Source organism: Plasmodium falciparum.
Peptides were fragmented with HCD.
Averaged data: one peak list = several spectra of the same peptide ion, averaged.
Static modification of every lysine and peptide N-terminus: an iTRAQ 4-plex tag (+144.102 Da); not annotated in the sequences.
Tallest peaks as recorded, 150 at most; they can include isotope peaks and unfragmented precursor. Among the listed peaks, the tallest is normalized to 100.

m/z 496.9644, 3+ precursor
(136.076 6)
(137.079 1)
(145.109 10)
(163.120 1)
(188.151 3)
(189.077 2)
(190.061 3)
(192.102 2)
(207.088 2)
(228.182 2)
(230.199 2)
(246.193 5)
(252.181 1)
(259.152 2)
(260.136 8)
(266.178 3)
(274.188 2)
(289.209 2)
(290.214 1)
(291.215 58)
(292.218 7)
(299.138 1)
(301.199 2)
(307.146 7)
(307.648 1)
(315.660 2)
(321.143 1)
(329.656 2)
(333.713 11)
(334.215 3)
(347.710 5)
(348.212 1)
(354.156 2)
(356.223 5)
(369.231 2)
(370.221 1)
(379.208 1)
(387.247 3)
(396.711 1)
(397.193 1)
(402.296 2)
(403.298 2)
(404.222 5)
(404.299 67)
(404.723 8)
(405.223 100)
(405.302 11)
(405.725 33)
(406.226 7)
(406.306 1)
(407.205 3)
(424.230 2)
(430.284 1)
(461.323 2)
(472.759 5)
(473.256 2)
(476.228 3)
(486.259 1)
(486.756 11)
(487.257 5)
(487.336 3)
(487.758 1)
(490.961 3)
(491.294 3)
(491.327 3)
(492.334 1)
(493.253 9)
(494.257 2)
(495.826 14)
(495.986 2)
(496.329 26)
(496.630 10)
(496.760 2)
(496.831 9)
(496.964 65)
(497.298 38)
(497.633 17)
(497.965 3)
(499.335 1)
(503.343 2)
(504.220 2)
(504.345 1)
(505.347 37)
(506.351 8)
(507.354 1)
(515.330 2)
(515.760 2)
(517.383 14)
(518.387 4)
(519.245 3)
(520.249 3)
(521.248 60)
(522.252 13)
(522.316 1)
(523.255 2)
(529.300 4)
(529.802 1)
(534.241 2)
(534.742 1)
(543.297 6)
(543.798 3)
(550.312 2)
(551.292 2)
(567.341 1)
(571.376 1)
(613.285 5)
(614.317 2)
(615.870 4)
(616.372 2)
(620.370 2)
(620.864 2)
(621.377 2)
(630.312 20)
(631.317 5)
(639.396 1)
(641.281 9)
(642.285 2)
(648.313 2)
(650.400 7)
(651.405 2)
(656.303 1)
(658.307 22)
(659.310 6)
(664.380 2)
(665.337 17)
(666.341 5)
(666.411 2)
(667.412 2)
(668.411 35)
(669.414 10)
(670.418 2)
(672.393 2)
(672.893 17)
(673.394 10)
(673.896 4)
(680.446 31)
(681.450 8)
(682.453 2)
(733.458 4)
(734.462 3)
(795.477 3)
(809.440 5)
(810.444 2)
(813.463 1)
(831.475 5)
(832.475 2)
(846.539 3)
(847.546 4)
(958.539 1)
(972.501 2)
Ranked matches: {"NKYDYLLK": "99%"}
Molecular formula: C62[13C]9H113N14[15N]3O17
Theoretical neutral mass: 1487.8713 Da
Order not fixed by the main ion series: none
Peak annotations: immonium Y = 136.076, immonium Y iso1 = 137.079, cleaved tag = 145.109, b1 = 259.152, b2^2 = 266.178, y1-NH3 = 274.188, y1 = 291.215, y1 iso1 = 292.218, b3^2 = 347.710, b3^2 iso1 = 348.212, b4-NH3^2 = 396.711, y2 = 404.299, b4^2 = 405.223, y2 iso1 = 405.302, b4^2 iso1 = 405.725, b4^2 iso2 = 406.226, y2 iso2 = 406.306, b5^2 = 486.756, b5^2 iso1 = 487.257, b5^2 iso2 = 487.758, p-H2O^3 = 490.961, p-NH3^3 = 491.294, p^3 = 496.964, p^3 iso1 = 497.298, p^3 iso2 = 497.633, p^3 iso3 = 497.965, y3 = 517.383, y3 iso1 = 518.387, b6^2 = 543.297, b6^2 iso1 = 543.798, int(KYD) = 551.292, y7^2 = 615.870, y7^2 iso1 = 616.372, y4 = 680.446, y4 iso1 = 681.450, y4 iso2 = 682.453, y5 = 795.477, b4 = 809.440, b4 iso1 = 810.444, y6 = 958.539, b5 = 972.501